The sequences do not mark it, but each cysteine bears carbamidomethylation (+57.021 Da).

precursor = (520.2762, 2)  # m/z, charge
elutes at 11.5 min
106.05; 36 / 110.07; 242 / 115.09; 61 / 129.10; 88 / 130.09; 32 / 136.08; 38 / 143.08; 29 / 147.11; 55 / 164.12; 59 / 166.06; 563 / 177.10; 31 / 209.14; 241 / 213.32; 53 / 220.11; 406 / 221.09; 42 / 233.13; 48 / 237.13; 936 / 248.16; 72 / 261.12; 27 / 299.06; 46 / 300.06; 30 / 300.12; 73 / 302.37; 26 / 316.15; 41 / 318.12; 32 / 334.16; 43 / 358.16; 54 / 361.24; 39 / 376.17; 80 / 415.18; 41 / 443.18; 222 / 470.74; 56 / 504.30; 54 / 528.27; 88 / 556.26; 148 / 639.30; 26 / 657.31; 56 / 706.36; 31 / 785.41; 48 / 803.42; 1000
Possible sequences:
- VHPSDE[Methyl]ITK (90%)
Elemental formula: C45H74N12O16
Calculated monoisotopic mass: 1038.5346 Da
Explained intensity: 64%
Backbone bonds with an ion: 7 of 8
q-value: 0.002
Precursor neutral mass: 1038.538 Da
Peak assignments: y7 = 803.42, b2 = 237.13, Imm-H = 110.07, a2 = 209.14, int PSDE[Methyl] = 443.18, int PSDE[Methyl]I = 556.26, y1-H2O = 129.10, int PSD = 300.12, y2 = 248.16, y8^2 = 470.74, int PSDE[Methyl]IT = 657.31, y1 = 147.11, y4 = 504.30, y7-H2O = 785.41, y3 = 361.24, y1-NH3 = 130.09, y6 = 706.36

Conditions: The sample was taken from Legionella pneumophila. The proteins underwent trypsin digestion. The mass spectrometer used was Q Exactive, with HCD as the fragmentation method.